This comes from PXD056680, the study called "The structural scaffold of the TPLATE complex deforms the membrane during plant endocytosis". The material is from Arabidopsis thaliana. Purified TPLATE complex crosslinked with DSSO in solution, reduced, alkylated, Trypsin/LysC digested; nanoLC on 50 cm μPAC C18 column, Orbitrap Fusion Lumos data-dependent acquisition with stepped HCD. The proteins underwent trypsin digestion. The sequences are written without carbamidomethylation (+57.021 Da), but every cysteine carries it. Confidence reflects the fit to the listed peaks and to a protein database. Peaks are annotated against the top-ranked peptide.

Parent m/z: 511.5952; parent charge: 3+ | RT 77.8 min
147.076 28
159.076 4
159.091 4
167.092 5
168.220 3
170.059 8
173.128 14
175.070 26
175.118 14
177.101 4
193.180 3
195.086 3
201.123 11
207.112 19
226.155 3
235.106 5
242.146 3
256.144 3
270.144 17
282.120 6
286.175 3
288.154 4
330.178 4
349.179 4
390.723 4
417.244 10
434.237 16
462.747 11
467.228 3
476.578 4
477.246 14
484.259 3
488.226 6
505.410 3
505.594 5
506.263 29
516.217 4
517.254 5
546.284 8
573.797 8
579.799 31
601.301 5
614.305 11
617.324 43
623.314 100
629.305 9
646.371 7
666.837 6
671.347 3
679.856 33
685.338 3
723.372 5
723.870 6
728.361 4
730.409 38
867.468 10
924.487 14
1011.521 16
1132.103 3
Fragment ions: 175.118 -> y1, 417.244 -> y3, 546.284 -> y4, 617.324 -> y5, 730.409 -> y6, 867.468 -> y7, 434.237 -> y7 2+, 924.487 -> y8, 462.747 -> y8 2+, 1011.521 -> y9, 506.263 -> y9 2+, 579.799 -> y10 2+, 623.314 -> y11 2+, 679.856 -> y12 2+, 723.372 -> y13 2+, 175.070 -> b2, 288.154 -> b3, 614.305 -> y11-H2O 2+, 671.347 -> y12-NH3 2+, 270.144 -> b3-H2O, 147.076 -> a2, 505.594 -> prec-H2O 3+, 167.092 -> int. GH-CO, 173.128 -> int. SL-CO, 195.086 -> int. GH, 201.123 -> int. SL, 207.112 -> int. SF-CO, 235.106 -> int. SF, 282.120 -> int. SGH, 723.870 -> y13 2+ isotope
First choice: SSLSFSGHLAELER
P(correct): 99%
Modified residues: none
Chemical formula: C66H105N19O23
Explained intensity: 80%
Backbone bonds with an ion: 12 of 13
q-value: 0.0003
Measured neutral mass: 1531.764 Da